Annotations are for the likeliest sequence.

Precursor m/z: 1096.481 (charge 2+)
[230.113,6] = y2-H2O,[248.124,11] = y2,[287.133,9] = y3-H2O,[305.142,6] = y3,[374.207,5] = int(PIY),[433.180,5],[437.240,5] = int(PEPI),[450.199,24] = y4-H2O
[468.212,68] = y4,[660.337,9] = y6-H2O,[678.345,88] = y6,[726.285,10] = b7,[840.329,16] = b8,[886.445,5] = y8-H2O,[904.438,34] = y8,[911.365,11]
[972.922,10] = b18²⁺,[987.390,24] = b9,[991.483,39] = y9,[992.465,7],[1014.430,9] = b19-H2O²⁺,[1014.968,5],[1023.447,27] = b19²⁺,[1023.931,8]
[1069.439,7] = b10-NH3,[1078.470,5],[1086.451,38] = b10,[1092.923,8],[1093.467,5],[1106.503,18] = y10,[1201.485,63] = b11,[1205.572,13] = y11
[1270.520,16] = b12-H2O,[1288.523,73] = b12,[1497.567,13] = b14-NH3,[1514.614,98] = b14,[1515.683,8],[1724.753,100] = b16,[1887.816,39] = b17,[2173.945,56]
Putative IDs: {"NDNSHGTNFVDSPEPIYGTQ": "99%"}
Share of listed intensity explained: 88% | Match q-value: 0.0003 | Observed mass: 2190.947 Da | Residues whose order the peaks leave open: N1-T7, P13-E14, P15-I16

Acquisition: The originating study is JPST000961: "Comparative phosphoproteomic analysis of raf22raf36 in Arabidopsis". The material is from Arabidopsis thaliana. Protease: trypsin. Run on TripleTOF 5600.